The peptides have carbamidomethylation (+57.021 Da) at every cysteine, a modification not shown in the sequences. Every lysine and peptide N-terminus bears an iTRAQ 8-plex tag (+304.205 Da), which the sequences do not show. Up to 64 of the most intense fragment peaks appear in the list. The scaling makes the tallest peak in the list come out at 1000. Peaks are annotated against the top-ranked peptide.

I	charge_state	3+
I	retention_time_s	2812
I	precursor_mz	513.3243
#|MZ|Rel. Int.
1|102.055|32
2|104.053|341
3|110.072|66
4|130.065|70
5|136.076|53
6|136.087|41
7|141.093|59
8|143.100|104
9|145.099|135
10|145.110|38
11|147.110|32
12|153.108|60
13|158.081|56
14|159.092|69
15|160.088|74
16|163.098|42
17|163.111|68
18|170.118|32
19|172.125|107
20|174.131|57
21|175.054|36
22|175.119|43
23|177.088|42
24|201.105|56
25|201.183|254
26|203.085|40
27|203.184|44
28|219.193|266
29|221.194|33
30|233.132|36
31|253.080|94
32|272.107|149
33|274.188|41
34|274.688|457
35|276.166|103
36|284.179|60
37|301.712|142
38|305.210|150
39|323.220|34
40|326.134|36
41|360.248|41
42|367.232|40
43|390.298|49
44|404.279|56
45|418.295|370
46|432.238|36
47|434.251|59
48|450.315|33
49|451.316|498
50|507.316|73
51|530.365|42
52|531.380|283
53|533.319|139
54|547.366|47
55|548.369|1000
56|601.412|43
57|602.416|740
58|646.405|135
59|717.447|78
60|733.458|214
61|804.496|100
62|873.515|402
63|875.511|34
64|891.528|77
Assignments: 451.316 -> y1, 548.369 -> y2, 274.688 -> y2^2, 418.295 -> b1, 531.380 -> b2, 602.416 -> b3, 733.458 -> b4, 804.496 -> b5, 891.528 -> b6, 717.447 -> y4-NH3, 873.515 -> b6-H2O, 390.298 -> a1, 507.316 -> p-H2O^3, 203.085 -> int(AM), 104.053 -> imm. M, 305.210 -> tag ion
Sequence: ILAMASVPK
Conf.: 99%
Other contenders: none
Modifications: only the fixed ones; Precursor mass error: -0.8 ppm; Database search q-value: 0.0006; Protein match: Alanine--tRNA ligase (C7M84_024675, A0A3R7PZK5); Position in protein: 926-934; Precursor neutral mass: 1536.951 Da; Order not fixed by the main ion series: none

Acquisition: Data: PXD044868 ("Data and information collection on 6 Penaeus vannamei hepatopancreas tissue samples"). Sample organism: Penaeus vannamei. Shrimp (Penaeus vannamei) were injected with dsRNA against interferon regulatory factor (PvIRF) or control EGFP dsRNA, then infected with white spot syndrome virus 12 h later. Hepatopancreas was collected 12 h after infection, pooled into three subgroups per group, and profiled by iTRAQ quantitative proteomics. The peptides come from proteins digested with trypsin. Acquisition was done on Q Exactive HF.